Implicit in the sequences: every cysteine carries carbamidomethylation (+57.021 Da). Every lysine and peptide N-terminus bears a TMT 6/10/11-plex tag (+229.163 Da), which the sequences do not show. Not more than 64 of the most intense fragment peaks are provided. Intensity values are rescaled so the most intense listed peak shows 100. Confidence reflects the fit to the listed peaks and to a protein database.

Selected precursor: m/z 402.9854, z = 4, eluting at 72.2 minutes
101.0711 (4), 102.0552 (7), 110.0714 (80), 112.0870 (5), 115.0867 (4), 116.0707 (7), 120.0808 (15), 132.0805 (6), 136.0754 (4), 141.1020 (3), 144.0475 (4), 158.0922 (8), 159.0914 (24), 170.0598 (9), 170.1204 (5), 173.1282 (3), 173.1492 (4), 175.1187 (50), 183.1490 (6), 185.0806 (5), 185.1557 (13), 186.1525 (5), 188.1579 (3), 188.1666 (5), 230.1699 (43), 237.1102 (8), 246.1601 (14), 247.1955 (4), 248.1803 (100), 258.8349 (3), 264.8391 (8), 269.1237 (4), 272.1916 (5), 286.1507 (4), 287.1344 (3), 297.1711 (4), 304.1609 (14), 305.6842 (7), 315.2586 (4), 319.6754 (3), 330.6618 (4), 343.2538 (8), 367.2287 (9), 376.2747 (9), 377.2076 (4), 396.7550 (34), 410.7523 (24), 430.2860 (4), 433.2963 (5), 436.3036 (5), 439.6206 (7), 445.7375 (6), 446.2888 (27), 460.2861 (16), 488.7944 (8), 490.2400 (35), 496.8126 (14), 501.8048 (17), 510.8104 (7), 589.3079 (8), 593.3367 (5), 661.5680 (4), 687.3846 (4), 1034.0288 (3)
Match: HSRPIVTVWER
Estimated probability: 0.99
Mods: only the fixed ones; Calculated mass: 1607.9099 Da; Error: +1.6 ppm; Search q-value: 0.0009; Protein's organism: Mus musculus; Precursor neutral mass: 1607.912 Da
Peak annotations: H immonium at 110.0714; y1 at 175.1187; whole tag at 230.1699; y3 at 490.2400; b5^2 at 410.7523; W immonium at 159.0914; b7-H2O^2 at 501.8048; b6^2 at 460.2861; y2 at 304.1609; b1 at 367.2287; y1-NH3 at 158.0922; y3-NH3^2 at 237.1102; y4 at 589.3079; b3^2 at 305.6842; b7^2 at 510.8104; E immonium at 102.0552; R-NH3 immonium at 112.0870; b3-NH3 at 593.3367; y2-H2O at 286.1507; b3-NH3^2 at 297.1711; y2-NH3 at 287.1344

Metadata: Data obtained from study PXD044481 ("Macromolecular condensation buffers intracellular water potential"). The sample analysed here came from Mus musculus. Lysis in urea, Lys-C/trypsin digestion, TMT10plex labelling, pooled, basic pH reverse-phase fractionation into 18 fractions, nanoLC-MS/MS on Q Exactive Plus, data-dependent acquisition. Sample details: material: primary lung fibroblasts; tmt channels: control, hypoosmotic, hyperosmotic, low temperature, high temperature (duplicates) mixed in one run. The digest was prepared with trypsin. Fragmented by HCD.